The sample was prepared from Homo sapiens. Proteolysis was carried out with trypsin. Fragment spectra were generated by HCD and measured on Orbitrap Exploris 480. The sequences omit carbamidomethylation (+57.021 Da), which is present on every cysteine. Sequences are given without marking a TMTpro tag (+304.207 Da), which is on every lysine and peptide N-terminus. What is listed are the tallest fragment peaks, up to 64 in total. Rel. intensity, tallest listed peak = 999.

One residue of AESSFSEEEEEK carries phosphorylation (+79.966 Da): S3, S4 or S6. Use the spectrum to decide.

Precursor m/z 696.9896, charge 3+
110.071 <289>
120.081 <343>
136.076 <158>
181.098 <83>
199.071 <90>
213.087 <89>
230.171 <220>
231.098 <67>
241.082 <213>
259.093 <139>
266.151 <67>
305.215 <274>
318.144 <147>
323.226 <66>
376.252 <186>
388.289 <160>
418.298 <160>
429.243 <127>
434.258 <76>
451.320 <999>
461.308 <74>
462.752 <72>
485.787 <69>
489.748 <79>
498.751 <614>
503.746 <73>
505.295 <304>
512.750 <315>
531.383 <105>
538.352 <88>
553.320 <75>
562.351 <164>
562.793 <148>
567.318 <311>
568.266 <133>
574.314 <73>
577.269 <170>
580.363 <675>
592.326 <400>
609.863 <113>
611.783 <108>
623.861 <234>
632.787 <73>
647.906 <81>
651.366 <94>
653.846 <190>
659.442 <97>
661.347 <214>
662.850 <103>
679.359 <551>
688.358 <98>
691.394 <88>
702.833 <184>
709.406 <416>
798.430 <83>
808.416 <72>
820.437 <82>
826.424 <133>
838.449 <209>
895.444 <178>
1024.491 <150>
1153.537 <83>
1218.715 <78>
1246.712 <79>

Agreement with b4 at 679.359 and b5 at 826.424 is found for S6 but not for S4. A fit to b3 at 592.326, b4 at 679.359 and b5 at 826.424 is obtained with S6 and not with S3. Result: site S6, AESSFS(+79.97)EEEEEK.

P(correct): 99%
Labelled peaks: y1 451.320 | y2 580.363 | b4 679.359 | y3 709.406 | b3 592.326 | Imm-F 120.081 | b2 505.295 | whole tag 305.215 | b4-18 661.347 | internal EE-18 241.082 | y4 838.449 | b1 376.252 | b6-98 895.444 | y2-18 562.351 | b7-98 1024.491 | internal EE 259.093 | b5 826.424 | a4 651.366 | y3-18 691.394 | a5 798.430 | b8-98 1153.537 | y4-18 820.437 | b3-18 574.314 | b5-18 808.416 | internal EE-28 231.098